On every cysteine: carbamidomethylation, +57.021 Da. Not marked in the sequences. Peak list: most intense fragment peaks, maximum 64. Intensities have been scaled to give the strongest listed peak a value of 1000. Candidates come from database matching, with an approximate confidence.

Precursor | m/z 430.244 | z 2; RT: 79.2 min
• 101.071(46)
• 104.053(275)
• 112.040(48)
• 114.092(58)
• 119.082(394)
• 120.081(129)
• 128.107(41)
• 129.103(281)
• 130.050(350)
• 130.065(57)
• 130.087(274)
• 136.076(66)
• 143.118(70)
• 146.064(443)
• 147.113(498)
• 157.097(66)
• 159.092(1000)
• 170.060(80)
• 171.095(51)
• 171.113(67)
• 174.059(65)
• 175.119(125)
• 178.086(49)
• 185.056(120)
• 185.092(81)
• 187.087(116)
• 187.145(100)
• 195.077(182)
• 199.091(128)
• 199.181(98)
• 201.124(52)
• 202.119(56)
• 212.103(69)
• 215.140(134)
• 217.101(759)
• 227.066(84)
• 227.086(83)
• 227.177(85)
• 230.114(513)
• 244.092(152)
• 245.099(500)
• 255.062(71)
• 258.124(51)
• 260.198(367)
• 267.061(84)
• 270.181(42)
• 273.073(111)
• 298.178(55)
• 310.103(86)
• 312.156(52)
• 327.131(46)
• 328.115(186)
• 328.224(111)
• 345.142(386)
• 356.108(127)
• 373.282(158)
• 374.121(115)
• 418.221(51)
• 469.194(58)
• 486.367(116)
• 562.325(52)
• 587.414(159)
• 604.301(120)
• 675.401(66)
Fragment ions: 147.11 (y1+), 260.20 (y2+), 373.28 (y3+), 486.37 (y4+), 587.41 (y5+), 273.07 (b2+), 374.12 (b3+), 129.10 (y1-H2O+), 130.09 (y1-NH3+), 255.06 (b2-H2O+), 356.11 (b3-H2O+), 469.19 (b4-H2O+), 130.05 (a1+), 328.22 (int TLL)
Possible identities: {"(+42.01)-DDTLLLK": "70%"}

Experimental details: Material from Bombyx mori was analysed. Conditions of this sample: material: whole animal; time: pupa, day 3 post-pupation; stage: pupa. Digestion of the proteins employed trypsin. Instrument = Orbitrap Exploris 480; fragmentation = HCD.